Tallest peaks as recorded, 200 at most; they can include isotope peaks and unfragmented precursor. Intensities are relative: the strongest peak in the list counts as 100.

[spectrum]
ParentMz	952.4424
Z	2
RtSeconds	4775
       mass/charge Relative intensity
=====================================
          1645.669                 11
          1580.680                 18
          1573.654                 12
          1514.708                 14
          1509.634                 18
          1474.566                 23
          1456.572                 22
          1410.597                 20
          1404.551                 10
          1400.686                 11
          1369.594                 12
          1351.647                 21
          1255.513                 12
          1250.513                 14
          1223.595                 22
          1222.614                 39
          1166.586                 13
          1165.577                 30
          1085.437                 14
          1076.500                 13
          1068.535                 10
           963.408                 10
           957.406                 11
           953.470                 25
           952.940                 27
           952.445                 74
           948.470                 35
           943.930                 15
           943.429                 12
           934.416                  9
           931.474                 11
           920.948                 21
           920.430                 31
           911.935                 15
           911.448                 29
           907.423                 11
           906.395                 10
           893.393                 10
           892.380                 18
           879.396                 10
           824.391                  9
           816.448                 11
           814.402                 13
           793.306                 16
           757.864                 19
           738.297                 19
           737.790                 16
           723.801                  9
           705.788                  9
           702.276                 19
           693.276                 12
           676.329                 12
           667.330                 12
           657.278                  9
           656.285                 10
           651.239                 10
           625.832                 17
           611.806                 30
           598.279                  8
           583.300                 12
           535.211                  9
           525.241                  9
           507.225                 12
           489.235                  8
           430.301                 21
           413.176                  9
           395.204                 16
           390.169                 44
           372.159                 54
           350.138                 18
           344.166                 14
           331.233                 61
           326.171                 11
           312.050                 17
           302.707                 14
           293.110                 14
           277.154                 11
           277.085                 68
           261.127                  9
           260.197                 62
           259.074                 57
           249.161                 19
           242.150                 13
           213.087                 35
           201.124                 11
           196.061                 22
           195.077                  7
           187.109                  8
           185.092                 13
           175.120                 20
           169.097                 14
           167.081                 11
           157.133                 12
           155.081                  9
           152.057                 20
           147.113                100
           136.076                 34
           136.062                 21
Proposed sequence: EM(+15.99)LYEGPHDDEAAVAIK (confidence 0.99)
Backbone bonds with an ion: 13 of 16
Protein: Elongation factor 2 (eef-2, P29691)
Precursor neutral mass: 1902.870 Da
Order taken from the database: E1-M2, D10-A12
Identified fragments:
m/z 147.11: y1
m/z 952.45: prec++
m/z 277.09: b2
m/z 260.20: y2
m/z 331.23: y3
m/z 259.07: b2-H2O
m/z 372.16: b3-H2O
m/z 390.17: b3
m/z 1222.61: y12
m/z 213.09: b2-CH4SO
m/z 136.08: Y immonium
m/z 1165.58: y11
m/z 611.81: y12++
m/z 952.94: prec++ iso1
m/z 1474.57: b13
m/z 1456.57: b13-H2O
m/z 430.30: y4
m/z 1351.65: y13
m/z 249.16: int. LY-CO
m/z 738.30: b13++ iso1
m/z 702.28: b12++
m/z 757.86: y14++
m/z 1580.68: b15-CH4SO
m/z 737.79: b13++
m/z 943.93: prec-H2O++ iso1
m/z 1514.71: y14
m/z 1166.59: y11 iso1
m/z 814.40: y15++
m/z 242.15: int. AAV
m/z 693.28: b12-H2O++
m/z 943.43: prec-H2O++
m/z 1573.65: b14
m/z 583.30: y11++
m/z 676.33: y13++
m/z 667.33: y13-H2O++
m/z 931.47: y9
m/z 816.45: y8
m/z 277.15: int. LY
m/z 326.17: b3-CH4SO
m/z 879.40: b16++
m/z 1068.54: y10
m/z 261.13: int. M(+15.99)L
m/z 155.08: int. GP
m/z 489.24: b4-CH4SO

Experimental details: Species listed for the study: Caenorhabditis elegans and Homo sapiens. Peptides were produced with trypsin as the protease. Spectra were recorded on Q Exactive HF using HCD fragmentation.